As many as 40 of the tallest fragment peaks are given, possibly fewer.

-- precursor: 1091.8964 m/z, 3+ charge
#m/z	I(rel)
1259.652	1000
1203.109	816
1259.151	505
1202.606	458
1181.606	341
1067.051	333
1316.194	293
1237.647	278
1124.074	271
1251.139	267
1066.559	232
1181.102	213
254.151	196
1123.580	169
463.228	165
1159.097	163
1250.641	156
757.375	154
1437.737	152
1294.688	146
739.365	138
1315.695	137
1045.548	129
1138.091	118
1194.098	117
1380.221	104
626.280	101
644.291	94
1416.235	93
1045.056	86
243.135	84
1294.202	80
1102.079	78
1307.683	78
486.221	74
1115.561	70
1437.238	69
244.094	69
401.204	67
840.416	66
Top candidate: GTLEDQIISANPLLEAFGNAK[Carbamyl]TVRNDNSSR, probability 25% or other, probability 75%
Annotation:
* 463.228 = y4
* 840.416 = y15^2
* 1066.559 = y19^2
* 1123.580 = y20^2
* 1159.097 = y21^2
* 1202.606 = y22^2
* 1259.151 = y23^2
* 1315.695 = y24^2
* 1437.238 = y26^2
* 401.204 = b4
* 644.291 = b6
* 757.375 = b7
* 1194.098 = y22-NH3^2
* 1250.641 = y23-NH3^2
* 254.151 = b3-H2O
* 626.280 = b6-H2O
* 739.365 = b7-H2O
* 486.221 = int. LEDQ
* 1067.051 = y19^2 isotope
* 1124.074 = y20^2 isotope
* 1203.109 = y22^2 isotope
* 1251.139 = y23-NH3^2 isotope
* 1259.652 = y23^2 isotope
* 1316.194 = y24^2 isotope
* 1437.737 = y26^2 isotope

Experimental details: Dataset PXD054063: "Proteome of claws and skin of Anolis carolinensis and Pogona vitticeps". Organisms in this study: Anolis carolinensis and Pogona vitticeps. Experimental condition: material: back skin. The digesting enzyme was trypsin. Mass spectrometer Orbitrap Exploris 480, fragmentation HCD.